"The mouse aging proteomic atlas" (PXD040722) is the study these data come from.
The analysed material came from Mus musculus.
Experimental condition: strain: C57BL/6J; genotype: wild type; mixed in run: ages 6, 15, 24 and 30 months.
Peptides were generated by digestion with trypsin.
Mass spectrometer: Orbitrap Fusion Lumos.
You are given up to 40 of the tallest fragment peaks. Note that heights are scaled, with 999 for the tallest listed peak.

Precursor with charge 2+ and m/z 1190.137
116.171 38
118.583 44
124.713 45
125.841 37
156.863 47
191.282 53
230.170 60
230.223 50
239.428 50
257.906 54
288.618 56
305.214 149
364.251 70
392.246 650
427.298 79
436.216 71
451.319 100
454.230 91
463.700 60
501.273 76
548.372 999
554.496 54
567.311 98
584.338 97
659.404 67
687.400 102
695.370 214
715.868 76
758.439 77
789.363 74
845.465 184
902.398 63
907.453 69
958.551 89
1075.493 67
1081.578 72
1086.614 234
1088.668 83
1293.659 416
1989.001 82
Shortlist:
- [+304.2071]-SPPTASLQPDSSGSSQPK[+304.2071] (confidence 99%)
Modifications: a TMTpro tag on the N-terminus and a TMTpro tag on K18
Chemical formula: C89[13C]14H169N23[15N]4O36
Calculated monoisotopic mass: 2378.2575 Da
Matched intensity: 67%
Bond coverage: 9 of 17
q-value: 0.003
Species: Mus musculus
Observed mass: 2378.259 Da
Order not fixed by the main ion series: P2-T4, P9-D10, S11-Q16
Fragment ions: y1 +K[+304.2071] = 451.319; y2 +P = 548.372; y8 = 1081.578; y10 +PD = 1293.659; b1 +[+304.2071]-S = 392.246; b4 +PPT = 687.400; b5 +A = 758.439; b6 +S = 845.465; b7 +L = 958.551; b8 +Q = 1086.614; y3-NH3 = 659.404; a1 = 364.251; int(LQPD) = 454.230; int(PPTASL) = 567.311; whole tag = 305.214